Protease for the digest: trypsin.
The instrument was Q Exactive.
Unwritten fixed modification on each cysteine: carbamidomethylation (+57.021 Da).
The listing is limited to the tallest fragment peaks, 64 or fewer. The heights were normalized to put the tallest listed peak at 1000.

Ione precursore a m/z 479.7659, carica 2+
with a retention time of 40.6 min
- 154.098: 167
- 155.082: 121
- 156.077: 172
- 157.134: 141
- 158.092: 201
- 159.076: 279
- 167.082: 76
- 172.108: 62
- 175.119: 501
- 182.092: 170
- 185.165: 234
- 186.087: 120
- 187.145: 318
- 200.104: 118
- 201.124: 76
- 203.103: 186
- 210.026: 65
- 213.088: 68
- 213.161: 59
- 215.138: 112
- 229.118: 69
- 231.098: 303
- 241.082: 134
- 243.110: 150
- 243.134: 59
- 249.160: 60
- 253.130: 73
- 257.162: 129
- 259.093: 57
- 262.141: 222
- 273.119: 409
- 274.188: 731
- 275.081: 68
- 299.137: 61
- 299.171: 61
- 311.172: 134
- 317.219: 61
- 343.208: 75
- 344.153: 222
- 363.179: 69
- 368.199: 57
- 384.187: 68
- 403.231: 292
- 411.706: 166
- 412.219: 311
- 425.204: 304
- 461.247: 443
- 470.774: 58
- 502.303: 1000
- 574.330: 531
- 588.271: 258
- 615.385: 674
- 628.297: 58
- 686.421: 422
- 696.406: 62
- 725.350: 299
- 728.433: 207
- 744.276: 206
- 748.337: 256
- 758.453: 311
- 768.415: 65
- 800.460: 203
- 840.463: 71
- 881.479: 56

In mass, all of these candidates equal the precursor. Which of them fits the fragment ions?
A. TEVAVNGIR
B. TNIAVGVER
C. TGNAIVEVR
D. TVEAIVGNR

C, TGNAIVEVR.

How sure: 0.90
Labelled peaks: y(1) 175.119; y(2) 274.188; y(3) 403.231; y(4) 502.303; y(5) 615.385; y(6) 686.421; y(7) 800.460; b(2) 159.076; b(3) 273.119; b(4) 344.153; y(1)-NH3 158.092; y(2)-NH3 257.162; y(8)-NH3 840.463; int. IV-CO 185.165; int. NA 186.087; int. VE-CO 201.124; int. IV 213.161; int. VE 229.118; int. GNA 243.110; int. NAI 299.171